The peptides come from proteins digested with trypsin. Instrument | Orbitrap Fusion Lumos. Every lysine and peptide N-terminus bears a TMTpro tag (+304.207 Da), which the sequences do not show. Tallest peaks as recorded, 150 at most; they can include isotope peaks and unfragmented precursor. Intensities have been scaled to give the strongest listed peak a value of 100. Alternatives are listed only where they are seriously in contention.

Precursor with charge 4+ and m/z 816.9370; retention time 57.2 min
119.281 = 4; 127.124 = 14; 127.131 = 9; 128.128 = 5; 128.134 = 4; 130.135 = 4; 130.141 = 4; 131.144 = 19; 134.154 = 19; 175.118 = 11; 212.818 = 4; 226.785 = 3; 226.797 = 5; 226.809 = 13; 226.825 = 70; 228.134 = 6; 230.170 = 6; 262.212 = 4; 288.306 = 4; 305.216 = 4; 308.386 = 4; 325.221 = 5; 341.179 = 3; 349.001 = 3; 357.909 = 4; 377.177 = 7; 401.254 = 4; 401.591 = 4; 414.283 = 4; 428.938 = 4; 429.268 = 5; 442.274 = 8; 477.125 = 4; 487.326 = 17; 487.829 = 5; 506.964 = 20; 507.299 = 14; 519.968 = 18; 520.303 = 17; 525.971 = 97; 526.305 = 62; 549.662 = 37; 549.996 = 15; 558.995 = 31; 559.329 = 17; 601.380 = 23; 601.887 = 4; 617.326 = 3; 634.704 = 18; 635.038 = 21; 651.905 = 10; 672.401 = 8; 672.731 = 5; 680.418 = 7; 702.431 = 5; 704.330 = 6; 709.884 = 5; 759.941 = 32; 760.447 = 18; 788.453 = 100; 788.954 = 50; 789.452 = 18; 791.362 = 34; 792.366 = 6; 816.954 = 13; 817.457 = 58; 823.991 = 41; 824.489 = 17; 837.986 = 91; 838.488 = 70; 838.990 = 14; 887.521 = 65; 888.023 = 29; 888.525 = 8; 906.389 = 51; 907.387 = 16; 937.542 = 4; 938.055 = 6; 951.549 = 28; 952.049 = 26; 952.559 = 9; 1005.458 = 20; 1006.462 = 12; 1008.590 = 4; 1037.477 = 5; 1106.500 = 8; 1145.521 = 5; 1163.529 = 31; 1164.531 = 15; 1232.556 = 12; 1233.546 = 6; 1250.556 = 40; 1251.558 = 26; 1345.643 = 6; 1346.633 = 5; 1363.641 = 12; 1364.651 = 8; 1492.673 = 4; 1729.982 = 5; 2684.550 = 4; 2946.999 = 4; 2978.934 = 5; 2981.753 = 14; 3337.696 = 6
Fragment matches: y1 +R 175.118 | y3 +SD 377.177 | y6 +QAQ 704.330 | y7 +S 791.362 | y8 +D 906.389 | y9 +V 1005.458 | y10 +T 1106.500 | y11 +G 1163.529 | y12 +S 1250.556 | y13 +L 1363.641 | b1 +H 442.274 | b3 2+ +VK 487.326 | b3 3+ 325.221 | b5 2+ +VE 601.380 | b5 3+ 401.254 | b6 2+ +T 651.905 | b7 2+ +T 702.431 | b8 2+ +D 759.941 | b8 3+ 506.964 | b9 2+ +G 788.453 | b9 3+ 525.971 | b10 2+ +V 837.986 | b10 3+ 558.995 | b11 2+ +V 887.521 | b12 2+ +Q 951.549 | b12 3+ 634.704 | b13 3+ +L 672.401 | y11-H2O 1145.521 | y12-H2O 1232.556 | y13-H2O 1345.643 | a1 414.283 | int VQ 228.134 | tag ion 305.216 | tag reporter 127.124 | tag reporter 127.131 | tag reporter 128.128 | tag reporter 128.134 | tag reporter 130.135 | tag reporter 130.141 | tag reporter 131.144 | tag reporter 134.154 | b5 3+ iso1 401.591 | b3 2+ iso1 487.829 | b8 3+ iso1 507.299 | b9 3+ iso1 526.305 | b10 3+ iso1 559.329 | b5 2+ iso1 601.887 | b12 3+ iso1 635.038 | b13 3+ iso1 672.731 | b8 2+ iso1 760.447 | b9 2+ iso1 788.954 | b9 2+ iso2 789.452 | y7 iso1 792.366 | b10 2+ iso1 838.488 | b10 2+ iso2 838.990 | b11 2+ iso1 888.023 | b11 2+ iso2 888.525 | y8 iso1 907.387 | b12 2+ iso1 952.049 | b12 2+ iso2 952.559 | y9 iso1 1006.462 | y11 iso1 1164.531 | y12 iso1 1251.558 | y13 iso1 1364.651
Rank 1: HVKVETTDGVVQLSGTVDSQAQSDR, 0.99
Molecular formula: C125[13C]14H232N36[15N]4O49
Intensity explained: 75%
Bond coverage: 19 of 24
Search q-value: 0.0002